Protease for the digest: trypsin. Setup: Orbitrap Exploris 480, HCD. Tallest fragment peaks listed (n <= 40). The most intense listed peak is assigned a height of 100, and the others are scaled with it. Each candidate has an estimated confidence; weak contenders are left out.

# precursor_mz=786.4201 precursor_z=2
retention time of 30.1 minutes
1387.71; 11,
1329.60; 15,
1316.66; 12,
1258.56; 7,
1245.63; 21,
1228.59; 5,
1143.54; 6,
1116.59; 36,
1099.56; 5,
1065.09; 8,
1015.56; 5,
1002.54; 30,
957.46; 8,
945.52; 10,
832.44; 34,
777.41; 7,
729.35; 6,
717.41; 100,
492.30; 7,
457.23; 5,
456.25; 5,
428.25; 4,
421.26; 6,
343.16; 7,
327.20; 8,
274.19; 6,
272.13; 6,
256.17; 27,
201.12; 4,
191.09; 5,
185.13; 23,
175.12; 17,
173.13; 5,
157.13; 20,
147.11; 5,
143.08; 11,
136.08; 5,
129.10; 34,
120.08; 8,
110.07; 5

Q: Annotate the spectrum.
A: 175.12 y1 +R, 274.19 y2 +V, 421.26 y3 +F, 492.30 y4 +A, 717.41 y6 +PQ, 832.44 y7 +D, 945.52 y8 +L, 1002.54 y9 +G, 1116.59 y10 +N, 1245.63 y11 +E, 1316.66 y12 +A, 1387.71 y13 +A, 185.13 b2 +AI, 256.17 b3 +A, 327.20 b4 +A, 456.25 b5 +E, 1099.56 y10-NH3, 1228.59 y11-NH3, 157.13 a2, 428.25 a5, 777.41 parent-H2O++, 143.08 internal-AA, 272.13 internal-AAE, 120.08 immonium F

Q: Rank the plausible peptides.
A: AIAAENGLDPQAFVR
Est. probability: 99%